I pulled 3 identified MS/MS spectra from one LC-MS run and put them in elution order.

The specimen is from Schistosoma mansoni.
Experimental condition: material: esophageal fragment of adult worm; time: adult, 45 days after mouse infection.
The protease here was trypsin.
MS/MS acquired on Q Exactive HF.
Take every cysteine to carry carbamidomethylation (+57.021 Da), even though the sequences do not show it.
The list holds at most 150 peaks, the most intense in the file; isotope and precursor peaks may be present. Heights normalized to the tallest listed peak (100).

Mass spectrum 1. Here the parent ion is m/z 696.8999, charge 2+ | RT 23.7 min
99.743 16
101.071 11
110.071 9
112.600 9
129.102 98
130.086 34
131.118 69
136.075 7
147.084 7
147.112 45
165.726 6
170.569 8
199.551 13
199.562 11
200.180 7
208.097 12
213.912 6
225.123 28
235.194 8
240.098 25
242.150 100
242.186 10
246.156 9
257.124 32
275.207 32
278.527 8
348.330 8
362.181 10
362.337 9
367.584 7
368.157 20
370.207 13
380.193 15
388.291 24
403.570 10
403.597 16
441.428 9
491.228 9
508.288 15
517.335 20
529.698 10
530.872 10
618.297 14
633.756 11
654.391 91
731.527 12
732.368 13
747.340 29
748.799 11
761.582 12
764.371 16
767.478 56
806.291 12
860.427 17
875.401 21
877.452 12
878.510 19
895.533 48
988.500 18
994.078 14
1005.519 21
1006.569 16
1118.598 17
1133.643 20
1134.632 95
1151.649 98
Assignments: Imm-Q 101.071 | Imm-H 110.071 | y1-H2O 129.102 | y1-NH3 130.086 | y1 147.112 | b2-NH3 225.123 | b2 242.150 | int. LK 242.186 | int. QQ 257.124 | y2 275.207 | int. LHE-H2O 362.181 | b3 370.207 | int. LHE 380.193 | y3 388.291 | int. HELK 508.288 | y4 517.335 | y5 654.391 | y6 767.478 | y7-NH3 878.510 | y7 895.533 | y8-NH3 1006.569 | b9 1118.598 | y9-H2O 1133.643 | y9-NH3 1134.632 | y9 1151.649
Top candidate: LQQQQLHELKK
How sure: secure
Backbone bonds with an ion: 9 of 10

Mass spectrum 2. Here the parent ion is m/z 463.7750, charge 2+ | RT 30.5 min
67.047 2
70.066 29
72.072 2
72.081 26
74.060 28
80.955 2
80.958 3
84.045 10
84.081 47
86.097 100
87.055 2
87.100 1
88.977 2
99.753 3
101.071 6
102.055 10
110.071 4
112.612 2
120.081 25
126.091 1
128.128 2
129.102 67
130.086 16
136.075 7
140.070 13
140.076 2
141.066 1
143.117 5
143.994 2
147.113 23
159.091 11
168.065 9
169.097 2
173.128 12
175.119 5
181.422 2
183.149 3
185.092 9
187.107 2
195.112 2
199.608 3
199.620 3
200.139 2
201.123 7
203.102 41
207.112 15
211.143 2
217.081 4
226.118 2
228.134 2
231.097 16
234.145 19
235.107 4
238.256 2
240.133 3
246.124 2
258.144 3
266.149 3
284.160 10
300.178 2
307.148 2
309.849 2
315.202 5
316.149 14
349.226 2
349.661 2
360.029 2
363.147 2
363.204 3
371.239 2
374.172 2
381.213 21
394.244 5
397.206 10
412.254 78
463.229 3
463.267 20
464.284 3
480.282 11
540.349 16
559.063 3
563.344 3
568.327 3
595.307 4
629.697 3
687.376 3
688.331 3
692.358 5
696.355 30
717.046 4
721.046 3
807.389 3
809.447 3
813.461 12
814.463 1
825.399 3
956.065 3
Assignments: Imm-P 70.066 | Imm-K-NH3 84.081 | Imm-L/I 86.097 | Imm-L/I isotope 87.100 | y1-H2O 129.102 | y1-NH3 130.086 | y1 147.113 | Imm-W 159.091 | a2 173.128 | y2-H2O 200.139 | b2 201.123 | int. PPA 266.149 | y3 315.202 | y4-H2O 394.244 | y4 412.254 | y5 540.349 | y7 813.461 | y7 isotope 814.463
Top candidate: LSWKPPAK
How sure: secure
Backbone bonds with an ion: 6 of 7
Probably co-isolated: TETDVFSK, 2+, precursor 463.73. Ions: b2 231.097 | y2 234.145 | y3 381.213 | y4 480.282 | y5 595.307 | y6 696.355 | y7 825.399

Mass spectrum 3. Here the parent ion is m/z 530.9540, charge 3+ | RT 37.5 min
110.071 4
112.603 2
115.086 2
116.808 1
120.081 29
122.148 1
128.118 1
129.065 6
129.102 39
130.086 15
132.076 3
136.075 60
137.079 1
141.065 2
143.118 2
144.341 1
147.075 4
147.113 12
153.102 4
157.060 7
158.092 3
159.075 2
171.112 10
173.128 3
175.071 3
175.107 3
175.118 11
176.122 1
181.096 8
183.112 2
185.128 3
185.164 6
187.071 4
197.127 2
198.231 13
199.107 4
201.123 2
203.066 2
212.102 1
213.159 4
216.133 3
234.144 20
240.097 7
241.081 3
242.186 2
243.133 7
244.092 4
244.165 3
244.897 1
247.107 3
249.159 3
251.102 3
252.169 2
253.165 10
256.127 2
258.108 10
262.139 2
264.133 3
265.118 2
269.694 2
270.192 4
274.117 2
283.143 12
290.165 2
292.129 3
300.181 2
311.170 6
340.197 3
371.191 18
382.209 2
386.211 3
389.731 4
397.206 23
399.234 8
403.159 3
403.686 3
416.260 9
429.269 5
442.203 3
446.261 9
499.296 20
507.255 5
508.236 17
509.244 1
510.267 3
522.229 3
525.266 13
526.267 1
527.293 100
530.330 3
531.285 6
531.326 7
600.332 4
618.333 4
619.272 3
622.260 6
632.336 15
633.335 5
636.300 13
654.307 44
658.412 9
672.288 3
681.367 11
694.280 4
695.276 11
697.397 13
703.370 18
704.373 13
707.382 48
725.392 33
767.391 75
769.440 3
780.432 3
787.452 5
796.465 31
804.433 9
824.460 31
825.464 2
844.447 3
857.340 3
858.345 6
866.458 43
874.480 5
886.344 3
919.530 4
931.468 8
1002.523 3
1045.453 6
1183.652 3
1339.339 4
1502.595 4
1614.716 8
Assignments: y1-H2O 129.102 | y1-NH3 130.086 | Imm-Y 136.075 | Imm-Y isotope 137.079 | y1 147.113 | int. TV-CO 173.128 | int. TV-H2O 183.112 | int. VL-CO 185.164 | y3++ 199.107 | int. TV 201.123 | int. VL 213.159 | y2-H2O 216.133 | y2 234.144 | int. EQ-H2O 240.097 | int. LE 243.133 | int. YS 251.102 | b2-NH3 253.165 | int. EQ 258.108 | int. QY-CO 264.133 | b2 270.192 | int. QY 292.129 | int. LEQ 371.191 | b3-NH3 382.209 | y3 397.206 | b3 399.234 | a4 499.296 | y4-H2O 507.255 | y4-NH3 508.236 | y4-NH3 isotope 509.244 | b4-NH3 510.267 | y4 525.266 | y4 isotope 526.267 | b4 527.293 | y5-H2O 636.300 | y5 654.307 | a6 697.397 | b6-H2O 707.382 | b6 725.392 | y6 767.391 | a7 796.465 | b7 824.460 | b7 isotope 825.464 | y7 866.458 | b8-H2O 919.530
Top candidate: IREQPTVLEQYSK
How sure: secure
Backbone bonds with an ion: 10 of 12